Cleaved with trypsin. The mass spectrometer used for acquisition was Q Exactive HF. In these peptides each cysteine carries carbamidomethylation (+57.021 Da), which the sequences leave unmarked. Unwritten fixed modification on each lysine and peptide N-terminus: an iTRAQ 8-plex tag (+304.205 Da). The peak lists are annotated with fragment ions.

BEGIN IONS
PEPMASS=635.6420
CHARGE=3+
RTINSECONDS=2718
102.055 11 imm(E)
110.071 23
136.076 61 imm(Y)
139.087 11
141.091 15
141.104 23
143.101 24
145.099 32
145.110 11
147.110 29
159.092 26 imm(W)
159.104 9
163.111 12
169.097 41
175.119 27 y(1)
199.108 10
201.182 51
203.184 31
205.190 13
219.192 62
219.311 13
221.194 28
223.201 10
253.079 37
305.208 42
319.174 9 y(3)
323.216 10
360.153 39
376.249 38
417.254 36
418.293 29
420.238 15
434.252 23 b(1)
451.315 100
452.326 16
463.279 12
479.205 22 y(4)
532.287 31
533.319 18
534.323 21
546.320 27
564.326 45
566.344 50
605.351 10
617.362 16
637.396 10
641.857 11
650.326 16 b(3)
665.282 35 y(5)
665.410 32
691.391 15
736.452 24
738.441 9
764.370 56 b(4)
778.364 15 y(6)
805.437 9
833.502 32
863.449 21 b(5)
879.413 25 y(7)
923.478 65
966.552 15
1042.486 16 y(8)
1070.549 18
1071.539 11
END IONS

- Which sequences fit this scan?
  1) ESENVYTLWCSGR: 0.99

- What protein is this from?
  PAT complex subunit CCDC47 (C7M84_005331, A0A3R7M9Z8), residues 130 to 142.

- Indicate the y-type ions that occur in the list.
  y1, y3, y4, y5, y6, y7 and y8.